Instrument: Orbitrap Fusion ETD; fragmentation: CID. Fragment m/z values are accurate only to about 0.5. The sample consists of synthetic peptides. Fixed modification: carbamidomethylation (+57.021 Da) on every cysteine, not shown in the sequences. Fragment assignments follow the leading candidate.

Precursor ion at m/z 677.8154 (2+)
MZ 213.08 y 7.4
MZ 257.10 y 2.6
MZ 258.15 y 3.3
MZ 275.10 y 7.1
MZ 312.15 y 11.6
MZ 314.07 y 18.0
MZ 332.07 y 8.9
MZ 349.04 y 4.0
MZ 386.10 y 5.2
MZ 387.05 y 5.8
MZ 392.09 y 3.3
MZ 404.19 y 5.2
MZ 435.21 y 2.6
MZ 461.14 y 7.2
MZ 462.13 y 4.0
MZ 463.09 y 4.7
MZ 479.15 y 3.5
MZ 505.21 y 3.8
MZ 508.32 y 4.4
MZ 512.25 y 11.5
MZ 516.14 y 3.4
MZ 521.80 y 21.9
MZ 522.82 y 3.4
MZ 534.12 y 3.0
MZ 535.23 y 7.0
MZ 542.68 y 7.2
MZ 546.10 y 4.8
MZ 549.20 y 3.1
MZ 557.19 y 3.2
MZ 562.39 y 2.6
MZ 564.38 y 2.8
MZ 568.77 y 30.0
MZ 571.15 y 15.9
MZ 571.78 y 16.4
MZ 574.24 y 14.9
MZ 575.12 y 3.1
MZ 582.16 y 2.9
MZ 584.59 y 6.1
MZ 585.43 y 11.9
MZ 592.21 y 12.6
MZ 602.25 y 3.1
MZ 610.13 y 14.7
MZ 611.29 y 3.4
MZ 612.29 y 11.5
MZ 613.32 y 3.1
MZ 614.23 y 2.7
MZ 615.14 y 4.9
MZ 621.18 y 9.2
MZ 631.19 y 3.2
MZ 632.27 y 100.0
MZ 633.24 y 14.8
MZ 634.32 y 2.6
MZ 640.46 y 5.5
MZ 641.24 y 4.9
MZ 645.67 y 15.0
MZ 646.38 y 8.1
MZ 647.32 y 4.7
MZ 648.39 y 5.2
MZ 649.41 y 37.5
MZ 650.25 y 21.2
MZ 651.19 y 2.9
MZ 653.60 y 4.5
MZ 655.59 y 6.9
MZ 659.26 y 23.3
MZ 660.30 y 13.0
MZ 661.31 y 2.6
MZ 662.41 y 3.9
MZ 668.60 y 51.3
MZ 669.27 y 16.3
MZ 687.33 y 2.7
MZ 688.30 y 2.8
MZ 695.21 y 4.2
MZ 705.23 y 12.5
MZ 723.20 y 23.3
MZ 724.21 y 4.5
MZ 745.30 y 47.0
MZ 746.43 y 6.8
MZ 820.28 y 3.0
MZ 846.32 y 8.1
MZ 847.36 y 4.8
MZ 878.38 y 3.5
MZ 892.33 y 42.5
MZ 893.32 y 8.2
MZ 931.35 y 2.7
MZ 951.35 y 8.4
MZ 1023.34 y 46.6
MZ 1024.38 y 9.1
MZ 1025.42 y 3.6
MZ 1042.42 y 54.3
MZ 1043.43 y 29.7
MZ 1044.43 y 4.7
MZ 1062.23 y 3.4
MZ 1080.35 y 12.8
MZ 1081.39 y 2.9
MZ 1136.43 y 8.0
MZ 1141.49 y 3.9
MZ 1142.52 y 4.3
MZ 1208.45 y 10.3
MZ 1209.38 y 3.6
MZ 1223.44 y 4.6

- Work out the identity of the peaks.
  275.10: y2 +QK | 404.19: y3 +E | 535.23: y4 +M | 632.27: y5 +P | 745.30: y6 +L | 892.33: y7 +M[Oxidation] | 1023.34: y8 +M | 512.25: y8^2 | 1136.43: y9 +I | 568.77: y9^2 | 1223.44: y10 +S | 612.29: y10^2 | 332.07: b3 +MSI | 463.09: b4 +M | 610.13: b5 +M[Oxidation] | 723.20: b6 +L | 820.28: b7 +P | 951.35: b8 +M | 1080.35: b9 +E | 1208.45: b10 +Q | 257.10: y2-18 | 386.10: y3-18 | 387.05: y3-17 | 615.14: y5-17 | 314.07: b3-18 | 592.21: b5-18 | 705.23: b6-18 | 435.21: a4 | 582.16: a5 | 695.21: a6 | 668.60: parent-18^2 | 611.29: b5+i | 633.24: y5+i | 724.21: b6+i | 746.43: y6+i | 893.32: y7+i | 1024.38: y8+i | 1081.39: b9+i | 1209.38: b10+i

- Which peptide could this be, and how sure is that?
  MSIMM[Oxidation]LPMEQK, 0.85 or MSIM[Oxidation]MLPMEQK, 0.15

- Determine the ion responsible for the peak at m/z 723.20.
  Identity of m/z 723.20: b6 - the first 6 residues (MSIMML), charge 1+.